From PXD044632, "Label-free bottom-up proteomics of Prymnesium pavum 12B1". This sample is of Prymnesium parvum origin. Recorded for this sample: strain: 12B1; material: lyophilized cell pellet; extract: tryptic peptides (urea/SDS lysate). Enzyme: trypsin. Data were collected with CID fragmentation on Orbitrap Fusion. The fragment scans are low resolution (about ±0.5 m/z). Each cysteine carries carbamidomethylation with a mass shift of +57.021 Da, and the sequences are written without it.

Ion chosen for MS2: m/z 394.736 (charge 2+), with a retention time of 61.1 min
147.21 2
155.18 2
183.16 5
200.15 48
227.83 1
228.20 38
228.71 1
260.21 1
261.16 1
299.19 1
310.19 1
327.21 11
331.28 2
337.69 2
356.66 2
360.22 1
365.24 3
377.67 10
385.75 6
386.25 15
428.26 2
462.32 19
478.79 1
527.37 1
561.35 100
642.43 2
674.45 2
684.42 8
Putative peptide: NLVMALK, near certain
Modified residues: none
Molecular formula: C35H65N9O9S
Intensity explained: 79%
Bonds covered: 6 of 6
Source protein: Acetyl-CoA carboxylase (AB1Y20_014521, A0AB34IBJ9)
Location: 540-546
Taxon: Prymnesium parvum
Observed mass: 787.457 Da
Fragment assignments: 200.15 is a2, 228.20 is b2, 260.21 is y2, 327.21 is b3, 331.28 is y3, 337.69 is y6^2, 385.75 is parent-H2O^2, 462.32 is y4, 561.35 is y5, 642.43 is b6